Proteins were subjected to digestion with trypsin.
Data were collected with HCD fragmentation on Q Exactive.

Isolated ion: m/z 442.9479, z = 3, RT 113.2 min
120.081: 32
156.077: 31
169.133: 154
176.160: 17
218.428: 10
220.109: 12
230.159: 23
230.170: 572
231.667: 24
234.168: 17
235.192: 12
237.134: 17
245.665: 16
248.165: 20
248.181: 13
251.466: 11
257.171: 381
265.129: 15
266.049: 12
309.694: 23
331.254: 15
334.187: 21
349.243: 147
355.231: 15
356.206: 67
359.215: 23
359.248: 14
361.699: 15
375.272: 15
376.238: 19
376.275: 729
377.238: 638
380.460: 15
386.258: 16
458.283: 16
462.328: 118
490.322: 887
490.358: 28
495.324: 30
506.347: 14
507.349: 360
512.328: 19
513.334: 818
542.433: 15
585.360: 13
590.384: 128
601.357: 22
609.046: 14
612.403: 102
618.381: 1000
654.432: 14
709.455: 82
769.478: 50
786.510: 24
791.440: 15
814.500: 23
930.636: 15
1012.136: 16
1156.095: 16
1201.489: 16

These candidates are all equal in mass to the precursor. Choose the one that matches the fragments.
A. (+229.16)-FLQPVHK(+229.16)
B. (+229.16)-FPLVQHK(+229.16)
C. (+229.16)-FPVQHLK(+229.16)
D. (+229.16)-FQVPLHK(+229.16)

Answer A: (+229.16)-FLQPVHK(+229.16). b and y ions with a match: 10 for A, 5 for B, 2 for C and 5 for D.

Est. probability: 99%
Labelled peaks: b3 = 618.38 | b2 = 490.32 | y2 = 513.33 | y1 = 376.28 | b1 = 377.24 | intact tag = 230.17 | y2^2+ = 257.17 | a1 = 349.24 | a3 = 590.38 | a2 = 462.33 | y3 = 612.40 | y4 = 709.46 | imm F = 120.08 | y2-H2O = 495.32 | a5 = 786.51 | b5 = 814.50 | b3-NH3 = 601.36 | int PVH = 334.19 | int VH = 237.13 | y4^2+ = 355.23 | y1-NH3 = 359.25